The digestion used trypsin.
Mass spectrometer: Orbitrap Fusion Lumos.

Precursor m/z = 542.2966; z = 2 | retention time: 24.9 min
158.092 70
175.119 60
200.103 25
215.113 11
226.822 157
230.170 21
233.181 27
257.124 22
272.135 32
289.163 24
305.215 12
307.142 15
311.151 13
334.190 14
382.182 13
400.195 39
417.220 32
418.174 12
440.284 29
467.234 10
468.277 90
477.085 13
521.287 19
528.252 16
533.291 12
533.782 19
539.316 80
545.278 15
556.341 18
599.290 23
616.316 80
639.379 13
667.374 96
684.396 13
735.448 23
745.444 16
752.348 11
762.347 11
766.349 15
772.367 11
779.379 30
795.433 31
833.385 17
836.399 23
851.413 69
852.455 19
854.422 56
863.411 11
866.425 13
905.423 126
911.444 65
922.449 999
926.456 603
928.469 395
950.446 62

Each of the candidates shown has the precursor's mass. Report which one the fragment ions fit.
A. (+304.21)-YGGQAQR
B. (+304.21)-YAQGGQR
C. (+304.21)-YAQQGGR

Answer: C, (+304.21)-YAQQGGR. Per candidate, the matched b and y ions number 3 for A, 7 for B and 10 for C.

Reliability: 99%
Fragment assignments:
b3 667.37
b1 468.28
b2 539.32
y6 616.32
y1-NH3 158.09
y1 175.12
y4-NH3 400.20
y4 417.22
y3-NH3 272.14
b4 795.43
a1 440.28
y3 289.16
y6-NH3 599.29
precursor-NH3²⁺ 533.78
b5 852.46
y5-NH3 528.25
y5 545.28
a3 639.38
precursor-H2O²⁺ 533.29
whole tag 305.22
y2-NH3 215.11